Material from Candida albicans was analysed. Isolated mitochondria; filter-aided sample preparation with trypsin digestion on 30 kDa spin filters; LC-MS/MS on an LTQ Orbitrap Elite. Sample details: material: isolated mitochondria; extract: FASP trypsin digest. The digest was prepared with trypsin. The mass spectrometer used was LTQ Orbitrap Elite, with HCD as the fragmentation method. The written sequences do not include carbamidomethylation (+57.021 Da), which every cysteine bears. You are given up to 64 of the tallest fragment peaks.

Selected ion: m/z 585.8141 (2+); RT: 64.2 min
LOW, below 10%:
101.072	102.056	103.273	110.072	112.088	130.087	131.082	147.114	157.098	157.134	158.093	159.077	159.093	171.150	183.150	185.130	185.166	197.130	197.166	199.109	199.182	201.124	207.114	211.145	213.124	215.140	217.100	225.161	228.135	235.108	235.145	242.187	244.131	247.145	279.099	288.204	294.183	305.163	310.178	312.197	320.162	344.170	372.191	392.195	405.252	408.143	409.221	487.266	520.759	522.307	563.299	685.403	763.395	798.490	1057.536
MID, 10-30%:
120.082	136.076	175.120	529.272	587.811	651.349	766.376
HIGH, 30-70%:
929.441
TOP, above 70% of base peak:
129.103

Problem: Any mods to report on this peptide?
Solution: No, none to report.

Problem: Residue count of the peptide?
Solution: The peptide is 9 residues long.

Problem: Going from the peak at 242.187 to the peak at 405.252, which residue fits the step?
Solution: Subtraction gives 163.065, which matches the residue mass of tyrosine (Y) (163.063).

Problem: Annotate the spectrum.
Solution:
175.120,y1 +R
409.221,y3 +SF
522.307,y4 +I
651.349,y5 +E
766.376,y6 +D
929.441,y7 +Y
1057.536,y8 +K
529.272,y8 2+
242.187,b2 +IK
405.252,b3 +Y
158.093,y1-NH3
305.163,y2-NH3
392.195,y3-NH3
520.759,y8-NH3 2+
225.161,b2-NH3
201.124,internal IS
207.114,internal SF-CO
217.100,internal SF-H2O
235.108,internal SF
279.099,internal YD
408.143,internal YDE
102.056,immonium E
112.088,immonium R-NH3
120.082,immonium F
136.076,immonium Y

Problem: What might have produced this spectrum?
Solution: IKYDEISFR - 99%

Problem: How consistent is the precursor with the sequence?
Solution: The expected m/z is 585.8113, making the error +4.8 ppm.

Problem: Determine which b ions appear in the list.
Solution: b2 and b3.

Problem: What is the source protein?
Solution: Calcium channel YVC1 (YVC1, Q5A2J7), residues 334 to 342.

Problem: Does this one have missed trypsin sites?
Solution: 1 altogether: after K2.